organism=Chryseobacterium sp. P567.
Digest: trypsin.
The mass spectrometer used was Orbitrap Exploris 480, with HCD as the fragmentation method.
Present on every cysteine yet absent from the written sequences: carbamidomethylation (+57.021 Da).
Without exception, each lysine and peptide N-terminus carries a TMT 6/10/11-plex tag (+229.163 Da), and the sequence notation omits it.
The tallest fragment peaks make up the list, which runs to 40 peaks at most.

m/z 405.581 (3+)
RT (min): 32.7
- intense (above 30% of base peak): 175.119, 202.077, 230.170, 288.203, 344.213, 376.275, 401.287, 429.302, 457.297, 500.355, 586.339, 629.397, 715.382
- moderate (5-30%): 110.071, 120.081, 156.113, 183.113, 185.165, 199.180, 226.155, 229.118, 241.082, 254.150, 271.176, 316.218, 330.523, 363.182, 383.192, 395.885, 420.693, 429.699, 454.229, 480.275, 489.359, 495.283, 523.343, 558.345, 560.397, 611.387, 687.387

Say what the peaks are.
175.119 is y1+, 288.203 is y2+, 401.287 is y3+, 500.355 is y4+, 629.397 is y5+, 344.213 is b1+, 457.297 is b2+, 586.339 is b3+, 715.382 is b4+, 271.176 is y2-NH3+, 611.387 is y5-H2O+, 316.218 is a1+, 429.302 is a2+, 558.345 is a3+, 687.387 is a4+, 229.118 is internal EV, 230.170 is intact tag

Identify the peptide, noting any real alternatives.
NLEEVIIR
Probability: 99%
Also possible: none

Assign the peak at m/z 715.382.
m/z 715.382 is labelled b4+, which refers to the first 4 residues (NLEE), charge 1+.

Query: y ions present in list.
y1, y2, y3, y4 and y5.

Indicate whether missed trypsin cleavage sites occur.
No missed sites.

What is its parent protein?
Octanoyltransferase (lipB, A0AAD1DWX8, Chryseobacterium indologenes), residues 127 to 134; number of other genes with the same peptide: 1.